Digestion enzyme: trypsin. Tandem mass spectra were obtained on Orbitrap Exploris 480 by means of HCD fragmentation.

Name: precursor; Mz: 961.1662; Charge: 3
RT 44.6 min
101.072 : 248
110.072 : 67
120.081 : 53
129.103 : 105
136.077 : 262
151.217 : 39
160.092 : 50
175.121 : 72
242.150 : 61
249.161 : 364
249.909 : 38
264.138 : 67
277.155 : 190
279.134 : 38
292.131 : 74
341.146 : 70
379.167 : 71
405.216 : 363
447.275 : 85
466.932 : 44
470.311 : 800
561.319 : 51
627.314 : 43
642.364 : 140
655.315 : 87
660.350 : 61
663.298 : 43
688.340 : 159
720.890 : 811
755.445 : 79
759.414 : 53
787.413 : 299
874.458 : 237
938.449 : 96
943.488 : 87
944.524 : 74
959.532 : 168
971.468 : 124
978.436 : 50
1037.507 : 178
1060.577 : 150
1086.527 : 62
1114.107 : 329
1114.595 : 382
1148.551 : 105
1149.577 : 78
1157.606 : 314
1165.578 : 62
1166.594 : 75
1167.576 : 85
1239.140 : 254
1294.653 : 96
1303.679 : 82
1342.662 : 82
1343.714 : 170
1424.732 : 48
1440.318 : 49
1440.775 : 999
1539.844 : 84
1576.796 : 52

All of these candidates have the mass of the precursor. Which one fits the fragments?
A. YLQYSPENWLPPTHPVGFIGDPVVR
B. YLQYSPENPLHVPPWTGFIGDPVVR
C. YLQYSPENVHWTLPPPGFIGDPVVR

B
A count of matched b and y ions gives 11 for A, 17 for B and 11 for C.

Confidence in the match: 0.99
Marked peaks:
101.072: imm. Q
110.072: imm. H
120.081: imm. F
136.077: imm. Y
175.121: y1
242.150: internal-LQ
249.161: a2
264.138: internal-QY-CO
277.155: b2
292.131: internal-QY
341.146: internal-PEN
379.167: internal-QYS
405.216: b3
447.275: internal-PLHV
470.311: y4
627.314: a5
642.364: y6
655.315: b5
720.890: y13^2
755.445: y7
959.532: y9
978.436: b8-NH3
1060.577: y10
1114.107: y20^2
1157.606: y21^2
1239.140: y22^2
1294.653: y23-NH3^2
1342.662: b11
1343.714: y12
1440.775: y13
1539.844: y14